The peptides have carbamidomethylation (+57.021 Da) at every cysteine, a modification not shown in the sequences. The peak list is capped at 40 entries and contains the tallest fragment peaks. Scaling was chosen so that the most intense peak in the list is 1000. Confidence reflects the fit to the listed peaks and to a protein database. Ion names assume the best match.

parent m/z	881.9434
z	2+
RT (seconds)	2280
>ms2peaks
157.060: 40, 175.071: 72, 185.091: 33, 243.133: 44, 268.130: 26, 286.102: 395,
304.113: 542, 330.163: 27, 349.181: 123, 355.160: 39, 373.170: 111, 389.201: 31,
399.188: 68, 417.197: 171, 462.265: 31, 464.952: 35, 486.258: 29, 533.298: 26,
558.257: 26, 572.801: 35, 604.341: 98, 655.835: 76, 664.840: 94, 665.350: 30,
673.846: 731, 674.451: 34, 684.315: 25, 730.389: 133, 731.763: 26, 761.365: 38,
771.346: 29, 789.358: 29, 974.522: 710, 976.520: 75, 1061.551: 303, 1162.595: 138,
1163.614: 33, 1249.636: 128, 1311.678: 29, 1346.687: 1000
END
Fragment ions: 349.181 [y3 +SSR], 462.265 [y4 +I], 533.298 [y5 +A], 604.341 [y6 +A], 974.522 [y10], 1061.551 [y11 +S], 1162.595 [y12 +T], 1249.636 [y13 +S], 1346.687 [y14 +P], 673.846 [y14++], 730.389 [y15++ +L], 175.071 [b2 +SS], 304.113 [b3 +E], 417.197 [b4 +L], 789.358 [b8], 572.801 [y12-H2O++], 664.840 [y14-H2O++], 157.060 [b2-H2O], 286.102 [b3-H2O], 399.188 [b4-H2O], 684.315 [b7-H2O], 771.346 [b8-H2O], 389.201 [a4], 761.365 [a8], 185.091 [internal PS], 243.133 [internal EL], 330.163 [internal SEL], 373.170 [internal PSTS]
Candidate: SSELPSTSPSSVAAISSR
Probability correct: 99%
Elemental formula: C72H123N21O30
Monoisotopic mass: 1761.8745 Da
Backbone bonds with an ion: 11 of 17
Protein: Ubiquitin carboxyl-terminal hydrolase 25 (USP25, Q9UHP3)
Protein positions: 498-515
Protein's organism: Homo sapiens
Observed mass: 1761.872 Da

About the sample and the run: The sample was prepared from Homo sapiens. Acquired with HCD fragmentation.